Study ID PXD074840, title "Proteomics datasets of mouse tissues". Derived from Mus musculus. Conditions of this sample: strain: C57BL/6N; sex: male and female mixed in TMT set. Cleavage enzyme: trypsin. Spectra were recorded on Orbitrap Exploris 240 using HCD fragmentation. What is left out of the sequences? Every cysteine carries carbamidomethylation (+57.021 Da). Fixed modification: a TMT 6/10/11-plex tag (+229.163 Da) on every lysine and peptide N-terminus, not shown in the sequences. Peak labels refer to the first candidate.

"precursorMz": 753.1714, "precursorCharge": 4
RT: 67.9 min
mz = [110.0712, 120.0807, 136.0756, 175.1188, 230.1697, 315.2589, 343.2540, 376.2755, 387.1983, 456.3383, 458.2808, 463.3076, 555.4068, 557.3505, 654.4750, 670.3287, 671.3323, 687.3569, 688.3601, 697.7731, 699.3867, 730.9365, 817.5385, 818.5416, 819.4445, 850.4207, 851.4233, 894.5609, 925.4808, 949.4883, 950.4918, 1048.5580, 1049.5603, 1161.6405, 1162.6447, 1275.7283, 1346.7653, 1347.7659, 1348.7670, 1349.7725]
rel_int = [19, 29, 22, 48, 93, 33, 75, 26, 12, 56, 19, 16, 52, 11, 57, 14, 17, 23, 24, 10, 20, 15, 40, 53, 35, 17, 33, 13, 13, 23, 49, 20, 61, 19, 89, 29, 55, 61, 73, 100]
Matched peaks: 110.0712: imm. H, 136.0756: imm. Y, 175.1188: y1, 230.1697: whole tag, 315.2589: a1, 343.2540: b1, 458.2808: b2, 699.3867: b5, 925.4808: b7
Top hit: LDPGSPELQQVLKHDLVMNVYR
Certainty: 60%
Other possibilities: none close
Further peaks fit a co-eluting peptide: LLVVYPWTQR (2+, m/z 752.45): 456.3383: b2, 555.4068: b3, 654.4750: b4, 687.3569: y5, 817.5385: b5, 850.4207: y6, 949.4883: y7, 1048.5580: y8, 1161.6405: y9